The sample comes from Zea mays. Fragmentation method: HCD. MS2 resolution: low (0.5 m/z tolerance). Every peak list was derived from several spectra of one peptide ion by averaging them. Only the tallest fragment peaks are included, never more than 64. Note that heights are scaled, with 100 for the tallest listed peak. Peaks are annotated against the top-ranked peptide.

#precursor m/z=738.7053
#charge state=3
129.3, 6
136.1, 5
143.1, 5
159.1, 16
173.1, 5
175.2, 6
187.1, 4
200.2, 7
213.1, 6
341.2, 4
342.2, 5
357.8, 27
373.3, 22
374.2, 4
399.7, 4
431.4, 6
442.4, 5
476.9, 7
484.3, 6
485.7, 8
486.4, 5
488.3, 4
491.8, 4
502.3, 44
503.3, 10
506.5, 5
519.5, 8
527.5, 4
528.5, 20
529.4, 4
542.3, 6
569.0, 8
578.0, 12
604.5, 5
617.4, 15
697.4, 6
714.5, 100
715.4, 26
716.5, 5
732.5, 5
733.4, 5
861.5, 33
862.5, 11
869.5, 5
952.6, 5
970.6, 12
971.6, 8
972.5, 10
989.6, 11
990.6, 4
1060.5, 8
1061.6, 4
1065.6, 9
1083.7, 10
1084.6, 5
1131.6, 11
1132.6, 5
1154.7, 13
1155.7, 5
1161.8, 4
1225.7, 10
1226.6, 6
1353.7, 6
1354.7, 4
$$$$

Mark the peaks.
y1 +R 175.2
y3 +PT 373.3
y4 +E 502.3
y5 +D 617.4
y6 +P 714.5
y6²⁺ 357.8
y7 +F 861.5
y7²⁺ 431.4
y8 +Q 989.6
y9 +A 1060.5
y10 +A 1131.6
b2 +AT 173.1
b6 732.5
b7 +H 869.5
b8 +T 970.6
b9 +I 1083.7
b9²⁺ 542.3
b10 +A 1154.7
b10²⁺ 578.0
b11 +A 1225.7
b12 +Q 1353.7
y4-H2O 484.3
y6-NH3 697.4
y8-NH3 972.5
b3-H2O 341.2
b4-H2O 488.3
b8-H2O 952.6
b9-H2O 1065.6
b10-H2O²⁺ 569.0
b11-H2O²⁺ 604.5
imm(W) 159.1
y3 13C 374.2
y4 13C 503.3
y6 13C 715.4
y7 13C 862.5
y8 13C 990.6
y9 13C 1061.6
b9 13C 1084.6
y10 13C 1132.6
b10 13C 1155.7
b11 13C 1226.6
b12 13C 1354.7

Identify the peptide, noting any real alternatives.
ATWM(ox)LLHTIAAQFPDEPTR
Estimated probability: 99%

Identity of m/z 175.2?
The peak at m/z 175.2 is y1: the last residue (R), charge 1+.

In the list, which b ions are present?
b2, b6, b7, b8, b9, b10, b11 and b12.

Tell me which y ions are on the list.
y1, y3, y4, y5, y6, y7, y8, y9 and y10.